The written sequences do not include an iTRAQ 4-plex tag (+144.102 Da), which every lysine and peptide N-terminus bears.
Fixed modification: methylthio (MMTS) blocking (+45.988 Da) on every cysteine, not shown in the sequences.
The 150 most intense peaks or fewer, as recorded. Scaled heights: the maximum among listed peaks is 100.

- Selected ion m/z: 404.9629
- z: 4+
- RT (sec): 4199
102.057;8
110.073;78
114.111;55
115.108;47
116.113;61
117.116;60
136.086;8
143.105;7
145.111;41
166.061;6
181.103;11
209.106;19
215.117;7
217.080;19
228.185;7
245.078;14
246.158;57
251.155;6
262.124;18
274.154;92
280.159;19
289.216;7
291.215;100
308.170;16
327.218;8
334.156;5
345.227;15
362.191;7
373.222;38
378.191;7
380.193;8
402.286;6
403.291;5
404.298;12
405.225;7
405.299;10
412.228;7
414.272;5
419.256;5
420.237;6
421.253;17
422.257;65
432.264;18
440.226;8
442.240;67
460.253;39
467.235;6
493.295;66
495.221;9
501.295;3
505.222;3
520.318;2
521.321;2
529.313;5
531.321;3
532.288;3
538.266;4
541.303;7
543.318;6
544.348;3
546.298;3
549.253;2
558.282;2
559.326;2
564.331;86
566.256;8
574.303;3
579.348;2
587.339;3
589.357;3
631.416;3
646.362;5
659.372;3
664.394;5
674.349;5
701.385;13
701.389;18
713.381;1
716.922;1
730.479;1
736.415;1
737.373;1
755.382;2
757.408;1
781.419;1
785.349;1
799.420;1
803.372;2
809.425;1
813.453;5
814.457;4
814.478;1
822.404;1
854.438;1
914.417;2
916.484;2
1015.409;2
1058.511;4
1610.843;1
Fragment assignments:
imm E: 102.057
imm H: 110.073
reporter: 114.111
reporter: 115.108
reporter: 116.113
reporter: 117.116
cleaved tag: 145.111
int(HA): 209.106
int(DE-CO): 217.080
int(DE): 245.078
a1+: 246.158
b1+: 274.154
y1+: 291.215
a2+: 345.227
b2+: 373.222
int(EIH): 380.193
y2+: 422.257
a3+: 432.264
b3-H2O+: 442.240
b3+: 460.253
y3+: 493.295
int(DEIH): 495.221
b4-H2O+: 541.303
b4+: 559.326
y4+: 564.331
b5+: 674.349
y5+: 701.389
y6+: 814.478
b7+: 916.484
Proposed sequence: EVSVDEIHAAMK, probability 99%
Mods: only the fixed ones
Monoisotopic mass: 1615.8483 Da
Backbone bonds with an ion: 11 of 11
Measured neutral mass: 1615.822 Da
Order not shown by the fragments: none

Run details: Source species: Acidithiobacillus ferrooxidans ATCC 53993. Sample details: strain: ATCC 53993; material: cells; itraq mix: control (114), adapted to 100 mM CdSO4 (115), 60 min shock in 75 mM CdSO4 (116). The digesting enzyme was trypsin. The measurements were made on TripleTOF 5600.